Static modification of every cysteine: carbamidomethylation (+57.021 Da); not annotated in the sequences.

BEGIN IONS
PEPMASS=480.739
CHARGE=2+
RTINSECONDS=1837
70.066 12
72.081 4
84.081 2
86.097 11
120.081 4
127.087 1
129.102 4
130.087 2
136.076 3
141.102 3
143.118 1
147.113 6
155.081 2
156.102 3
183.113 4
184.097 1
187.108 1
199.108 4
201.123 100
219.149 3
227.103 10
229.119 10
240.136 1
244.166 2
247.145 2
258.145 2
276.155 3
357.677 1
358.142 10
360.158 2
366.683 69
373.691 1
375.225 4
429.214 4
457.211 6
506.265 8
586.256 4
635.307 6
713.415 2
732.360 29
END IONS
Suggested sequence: DIPEMVEK
Confidence in the match: near certain
Monoisotopic mass: 959.4634 Da; Share of listed intensity explained: 89%; Bonds covered: 6 of 7; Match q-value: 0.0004; Taxon: Psylliodes chrysocephalus; Neutral mass: 959.463 Da; Order not fixed by the main ion series: D1-I2
Assigned peaks: 70.07 = Imm-P, 72.08 = Imm-V, 84.08 = Imm-K-NH3, 86.10 = Imm-L/I, 129.10 = y1-H2O, 130.09 = y1-NH3, 147.11 = y1, 199.11 = int(PE-CO), 201.12 = a2, 227.10 = int(PE), 229.12 = b2, 258.15 = y2-H2O, 276.16 = y2, 357.68 = y6-H2O++, 358.14 = int(PEM), 360.16 = int(EMV), 366.68 = y6++, 375.23 = y3, 457.21 = int(PEMV), 506.27 = y4, 586.26 = b5, 635.31 = y5, 732.36 = y6

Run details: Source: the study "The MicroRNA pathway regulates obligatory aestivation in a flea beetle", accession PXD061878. The specimen is from Psylliodes chrysocephalus. Recorded for this sample: material: whole body, adult females (pool of 4). Digested with trypsin. The instrument in this experiment was Q Exactive; ions were fragmented by HCD.